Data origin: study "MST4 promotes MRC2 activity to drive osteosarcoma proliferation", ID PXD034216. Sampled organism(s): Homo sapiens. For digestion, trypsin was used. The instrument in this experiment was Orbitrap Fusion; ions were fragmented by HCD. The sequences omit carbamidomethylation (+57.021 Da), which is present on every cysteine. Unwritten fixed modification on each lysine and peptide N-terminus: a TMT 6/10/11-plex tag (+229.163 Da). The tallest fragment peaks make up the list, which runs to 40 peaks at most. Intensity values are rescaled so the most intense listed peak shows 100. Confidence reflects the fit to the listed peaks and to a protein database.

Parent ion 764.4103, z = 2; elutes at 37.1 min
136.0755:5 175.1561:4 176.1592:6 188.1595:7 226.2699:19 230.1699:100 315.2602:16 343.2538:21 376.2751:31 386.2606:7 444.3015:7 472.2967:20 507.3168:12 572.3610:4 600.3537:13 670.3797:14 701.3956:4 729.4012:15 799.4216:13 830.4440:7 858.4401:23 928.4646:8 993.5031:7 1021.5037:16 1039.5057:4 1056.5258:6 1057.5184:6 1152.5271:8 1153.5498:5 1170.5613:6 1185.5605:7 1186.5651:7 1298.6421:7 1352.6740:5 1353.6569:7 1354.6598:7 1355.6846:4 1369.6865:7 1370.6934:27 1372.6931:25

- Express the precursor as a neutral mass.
  1526.806 Da; that is (m/z − 1.00728) times 2.

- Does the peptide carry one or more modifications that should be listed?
  No, there is none to report.

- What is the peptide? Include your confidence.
  LEQEEYMK
P(correct): 0.99
Also possible: none close

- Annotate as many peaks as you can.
  imm(Y): 136.0755
cleaved tag: 230.1699
a1: 315.2602
b1: 343.2538
y1: 376.2751
a2: 444.3015
b2: 472.2967
y2: 507.3168
a3: 572.3610
b3: 600.3537
y3: 670.3797
b4: 729.4012
y4: 799.4216
a5: 830.4440
b5: 858.4401
y5: 928.4646
a6: 993.5031
b6: 1021.5037
y6-NH3: 1039.5057
y6: 1056.5258
y7: 1185.5605
y7 iso1: 1186.5651

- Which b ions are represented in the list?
  b1, b2, b3, b4, b5 and b6.

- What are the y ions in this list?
  y1, y2, y3, y4, y5, y6 and y7.

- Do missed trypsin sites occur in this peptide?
  No, none.